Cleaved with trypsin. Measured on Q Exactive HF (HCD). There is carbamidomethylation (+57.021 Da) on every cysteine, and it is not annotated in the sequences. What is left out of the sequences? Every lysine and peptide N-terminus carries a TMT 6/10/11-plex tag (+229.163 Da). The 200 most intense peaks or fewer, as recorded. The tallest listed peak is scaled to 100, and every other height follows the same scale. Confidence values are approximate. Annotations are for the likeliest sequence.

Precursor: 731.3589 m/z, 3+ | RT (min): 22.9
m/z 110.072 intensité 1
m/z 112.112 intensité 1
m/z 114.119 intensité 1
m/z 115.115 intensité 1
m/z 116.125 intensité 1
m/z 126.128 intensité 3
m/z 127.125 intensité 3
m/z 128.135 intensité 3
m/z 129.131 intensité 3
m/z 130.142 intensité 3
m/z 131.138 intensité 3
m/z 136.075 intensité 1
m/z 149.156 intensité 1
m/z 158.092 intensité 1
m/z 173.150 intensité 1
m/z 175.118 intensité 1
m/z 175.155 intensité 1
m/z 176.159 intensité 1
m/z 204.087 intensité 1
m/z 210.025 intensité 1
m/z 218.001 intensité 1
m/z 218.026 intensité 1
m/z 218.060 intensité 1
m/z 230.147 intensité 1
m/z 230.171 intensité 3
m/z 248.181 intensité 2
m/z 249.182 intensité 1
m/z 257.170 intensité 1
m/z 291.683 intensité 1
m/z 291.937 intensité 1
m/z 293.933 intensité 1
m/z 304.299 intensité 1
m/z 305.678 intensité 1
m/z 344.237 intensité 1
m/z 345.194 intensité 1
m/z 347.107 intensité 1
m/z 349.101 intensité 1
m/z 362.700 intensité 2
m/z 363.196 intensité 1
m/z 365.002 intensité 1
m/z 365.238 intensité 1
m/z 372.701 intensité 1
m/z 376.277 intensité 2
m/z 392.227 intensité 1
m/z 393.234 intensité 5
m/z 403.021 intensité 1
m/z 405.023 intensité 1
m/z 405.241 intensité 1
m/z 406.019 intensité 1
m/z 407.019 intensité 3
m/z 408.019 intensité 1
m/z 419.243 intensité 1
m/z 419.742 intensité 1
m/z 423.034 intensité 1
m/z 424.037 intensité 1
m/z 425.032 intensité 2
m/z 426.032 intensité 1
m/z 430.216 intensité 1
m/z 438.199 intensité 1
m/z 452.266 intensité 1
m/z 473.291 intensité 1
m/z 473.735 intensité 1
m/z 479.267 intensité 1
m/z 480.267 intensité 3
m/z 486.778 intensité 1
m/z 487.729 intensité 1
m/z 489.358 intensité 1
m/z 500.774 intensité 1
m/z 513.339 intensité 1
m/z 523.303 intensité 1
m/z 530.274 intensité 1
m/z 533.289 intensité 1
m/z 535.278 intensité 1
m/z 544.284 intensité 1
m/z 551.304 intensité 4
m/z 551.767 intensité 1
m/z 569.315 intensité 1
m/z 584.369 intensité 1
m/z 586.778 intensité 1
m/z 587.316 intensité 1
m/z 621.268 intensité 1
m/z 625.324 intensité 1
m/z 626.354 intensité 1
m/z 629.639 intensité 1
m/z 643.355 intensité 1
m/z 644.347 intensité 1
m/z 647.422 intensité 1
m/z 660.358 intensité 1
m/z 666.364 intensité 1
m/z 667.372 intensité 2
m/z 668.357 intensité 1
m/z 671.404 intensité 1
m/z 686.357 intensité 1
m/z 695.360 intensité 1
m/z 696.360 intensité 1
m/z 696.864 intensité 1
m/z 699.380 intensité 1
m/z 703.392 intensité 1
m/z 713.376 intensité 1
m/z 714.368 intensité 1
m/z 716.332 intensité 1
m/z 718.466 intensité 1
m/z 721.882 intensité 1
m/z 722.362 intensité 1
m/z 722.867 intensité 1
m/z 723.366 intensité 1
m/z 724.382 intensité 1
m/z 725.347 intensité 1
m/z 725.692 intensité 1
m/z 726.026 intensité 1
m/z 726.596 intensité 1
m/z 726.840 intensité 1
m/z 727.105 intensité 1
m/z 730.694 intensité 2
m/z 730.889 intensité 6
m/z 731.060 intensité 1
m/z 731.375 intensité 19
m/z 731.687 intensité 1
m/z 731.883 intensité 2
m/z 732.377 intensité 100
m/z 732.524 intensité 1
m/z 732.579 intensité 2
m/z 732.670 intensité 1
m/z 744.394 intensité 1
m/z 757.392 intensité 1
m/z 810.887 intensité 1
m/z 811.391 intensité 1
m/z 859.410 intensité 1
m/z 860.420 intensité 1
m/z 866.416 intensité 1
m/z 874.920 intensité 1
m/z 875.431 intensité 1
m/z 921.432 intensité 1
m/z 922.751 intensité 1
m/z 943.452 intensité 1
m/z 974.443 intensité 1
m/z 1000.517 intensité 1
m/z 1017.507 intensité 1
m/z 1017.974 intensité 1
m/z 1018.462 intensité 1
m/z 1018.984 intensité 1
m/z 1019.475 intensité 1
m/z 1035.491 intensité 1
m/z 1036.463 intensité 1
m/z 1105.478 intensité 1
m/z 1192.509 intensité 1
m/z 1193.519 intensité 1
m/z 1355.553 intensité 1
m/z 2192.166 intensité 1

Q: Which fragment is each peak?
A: whole tag (230.171); tag reporter (128.135); tag reporter (127.125); tag reporter (126.128); tag reporter (130.142); tag reporter (129.131); tag reporter (131.138); b5^2 (362.700); y1 (376.277); imm(H) (110.072); b6^2 (419.243); y2 (513.339); imm(Y) (136.075); y8 (1192.509); precursor-H2O^3 (725.347); b4^2 (305.678); y6 (974.443); y4 (744.394); b5 (724.382); y3 (584.369); b8-H2O^2 (535.278); y7 (1105.478); y4^2 (372.701); b3 (473.291); b6^2+i (419.742); y5 (859.410); y8+i (1193.519); b7 (1000.517); b8^2 (544.284); b11-NH3^2 (716.332); y6^2 (487.729); y5+i (860.420); y5^2 (430.216); y2^2 (257.170); precursor-NH3^3+i (726.026); b7^2 (500.774); precursor-NH3^3 (725.692)

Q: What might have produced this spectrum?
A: AATHNLYSMDDCAHK
Reliability: firm, 99%

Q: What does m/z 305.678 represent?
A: The peak at m/z 305.678 is assigned to b4^2, which represents the first 4 residues (AATH), charge 2+.

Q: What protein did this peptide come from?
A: N-terminal kinase-like protein (Scyl1, Q5M9F8), residues 492 to 506.

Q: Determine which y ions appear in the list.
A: y1, y2, y3, y4, y5, y6, y7 and y8.

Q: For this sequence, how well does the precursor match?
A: The computed m/z is 731.3591; the error is therefore -0.3 ppm.